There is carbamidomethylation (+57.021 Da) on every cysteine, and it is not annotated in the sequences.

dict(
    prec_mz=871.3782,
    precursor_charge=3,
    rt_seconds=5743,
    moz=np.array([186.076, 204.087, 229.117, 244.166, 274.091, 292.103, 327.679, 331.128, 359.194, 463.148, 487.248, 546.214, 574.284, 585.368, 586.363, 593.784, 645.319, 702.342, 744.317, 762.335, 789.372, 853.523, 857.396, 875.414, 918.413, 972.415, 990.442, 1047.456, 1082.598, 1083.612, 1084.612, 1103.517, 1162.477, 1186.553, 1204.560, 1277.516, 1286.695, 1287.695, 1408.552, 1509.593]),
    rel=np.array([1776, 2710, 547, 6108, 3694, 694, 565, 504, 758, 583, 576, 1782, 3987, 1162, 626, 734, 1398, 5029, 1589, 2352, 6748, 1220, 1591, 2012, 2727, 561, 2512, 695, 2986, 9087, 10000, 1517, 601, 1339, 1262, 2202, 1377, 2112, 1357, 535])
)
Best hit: ATGSDSSGVIDLTMDDEESGASQDPK - secure
Modifications: none | Elemental formula: C103H166N28O49S | Monoisotopic mass: 2611.1079 Da | Precursor error: +1.9 ppm | Intensity explained: 54% | Precursor neutral mass: 2611.113 Da | Stretches of unproven order: A1-V9, P25-K26
Peaks accounted for: 229.117 int(ID); 244.166 y(2); 359.194 y(3); 463.148 int(TMDD); 487.248 y(4); 574.284 y(5); 645.319 y(6); 702.342 y(7); 744.317 b(9)-H2O; 762.335 b(9); 789.372 y(8); 857.396 b(10)-H2O; 875.414 b(10); 918.413 y(9); 972.415 b(11)-H2O; 990.442 b(11); 1047.456 y(10); 1103.517 b(12); 1162.477 y(11); 1186.553 b(13)-H2O; 1204.560 b(13); 1277.516 y(12); 1408.552 y(13); 1509.593 y(14)

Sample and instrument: The sample was prepared from Homo sapiens. The sample: run type: fraction series; material: cell lysate tryptic digest; method: 2D SCX-RP UHPLC-MS/MS, long gradients; fraction: SCX 5 mM salt step. Protein digestion was performed with trypsin. MS/MS fragmentation: HCD.